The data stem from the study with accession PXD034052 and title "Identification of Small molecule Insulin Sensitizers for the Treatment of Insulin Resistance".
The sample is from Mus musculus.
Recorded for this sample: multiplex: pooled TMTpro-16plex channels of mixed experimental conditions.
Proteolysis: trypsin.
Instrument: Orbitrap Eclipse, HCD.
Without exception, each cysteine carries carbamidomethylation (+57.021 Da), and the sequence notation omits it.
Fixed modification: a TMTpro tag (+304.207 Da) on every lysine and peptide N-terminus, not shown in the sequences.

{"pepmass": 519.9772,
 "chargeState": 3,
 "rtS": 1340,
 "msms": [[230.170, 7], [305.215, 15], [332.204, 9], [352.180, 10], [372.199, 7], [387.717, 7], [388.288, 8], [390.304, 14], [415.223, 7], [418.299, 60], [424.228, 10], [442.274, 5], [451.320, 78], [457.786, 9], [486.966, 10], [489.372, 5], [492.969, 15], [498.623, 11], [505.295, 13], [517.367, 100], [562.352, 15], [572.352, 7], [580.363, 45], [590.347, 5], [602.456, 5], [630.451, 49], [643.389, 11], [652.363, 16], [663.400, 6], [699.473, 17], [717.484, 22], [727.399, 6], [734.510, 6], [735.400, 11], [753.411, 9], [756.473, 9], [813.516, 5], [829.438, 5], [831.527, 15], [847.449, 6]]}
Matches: {"IVLSNM[+15.9949]EK": "99%"}
Elemental formula: C56[13C]14H122N12[15N]4O20S; Calculated monoisotopic mass: 1556.9093 Da; Share of listed intensity explained: 68%; Bonds covered: 7 of 7; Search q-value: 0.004; Protein match: Inositol monophosphatase 1 (Impa1, O55023); Organism: Mus musculus
Peaks accounted for: 451.320 y1+, 580.363 y2+, 727.399 y3+, 418.299 b1+, 517.367 b2+, 630.451 b3+, 717.484 b4+, 831.527 b5+, 562.352 y2-H2O+, 663.400 y3-CH4SO+, 699.473 b4-H2O+, 813.516 b5-H2O+, 390.304 a1+, 489.372 a2+, 602.456 a3+, 305.215 intact tag